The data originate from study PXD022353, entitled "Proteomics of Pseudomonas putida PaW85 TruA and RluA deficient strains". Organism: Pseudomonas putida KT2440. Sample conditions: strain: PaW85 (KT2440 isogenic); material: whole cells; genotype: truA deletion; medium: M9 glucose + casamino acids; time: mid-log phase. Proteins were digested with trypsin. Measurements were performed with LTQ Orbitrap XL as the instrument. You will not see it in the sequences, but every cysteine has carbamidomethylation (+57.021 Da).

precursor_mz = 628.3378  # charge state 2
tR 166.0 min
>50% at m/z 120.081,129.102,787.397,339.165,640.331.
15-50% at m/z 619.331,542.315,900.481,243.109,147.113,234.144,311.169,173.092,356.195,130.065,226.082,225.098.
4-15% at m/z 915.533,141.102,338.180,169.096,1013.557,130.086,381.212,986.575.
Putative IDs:
1. QNLLFSATFSK: 99%
Modified residues: none
Formula: C58H90N14O17
Theoretical neutral mass: 1254.6608 Da
Mass error: +0.2 ppm
Intensity explained: 84%
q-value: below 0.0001
Organism: Pseudomonas putida
Neutral mass: 1254.661 Da
Labelled peaks:
120.081: Imm-F
129.102: y1-H2O
130.086: y1-NH3
147.113: y1
173.092: internal AT
225.098: b2-H2O
226.082: b2-NH3
234.144: y2
243.109: b2
338.180: b3-H2O
339.165: b3-NH3
356.195: b3
381.212: y3
619.331: precursor-H2O²⁺
640.331: y6
787.397: y7
900.481: y8
1013.557: y9